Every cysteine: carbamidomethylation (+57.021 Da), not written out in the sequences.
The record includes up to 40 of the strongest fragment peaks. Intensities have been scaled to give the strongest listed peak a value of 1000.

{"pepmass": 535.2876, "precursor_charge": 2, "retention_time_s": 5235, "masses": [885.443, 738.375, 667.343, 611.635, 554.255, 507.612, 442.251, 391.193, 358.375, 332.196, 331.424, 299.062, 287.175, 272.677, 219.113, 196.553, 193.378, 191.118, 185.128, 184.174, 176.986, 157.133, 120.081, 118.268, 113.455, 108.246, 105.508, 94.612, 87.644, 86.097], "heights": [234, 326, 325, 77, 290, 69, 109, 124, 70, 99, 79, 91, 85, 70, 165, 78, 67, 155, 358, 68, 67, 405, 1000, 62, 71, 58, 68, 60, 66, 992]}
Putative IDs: {"LAFALSERY": 0.99}
Precursor mass error: +0.2 ppm; Explained intensity: 75%; Bonds covered: 4 of 8; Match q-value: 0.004; Taxon: Sparus aurata; Neutral mass: 1068.561 Da; Order taken from the database: L1-A2, S6-Y9
Explained peaks:
86.097: Imm-L/I
120.081: Imm-F
157.133: a2+
185.128: b2+
191.118: AF-CO internal
219.113: AF internal
332.196: b3+
554.255: y4+
667.343: y5+
738.375: y6+
885.443: y7+

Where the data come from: Material from Sparus aurata was analysed. Experimental condition: material: liver; trial: hypoxia; time: 48 h. Proteolysis was carried out with trypsin. Instrument used: Q Exactive.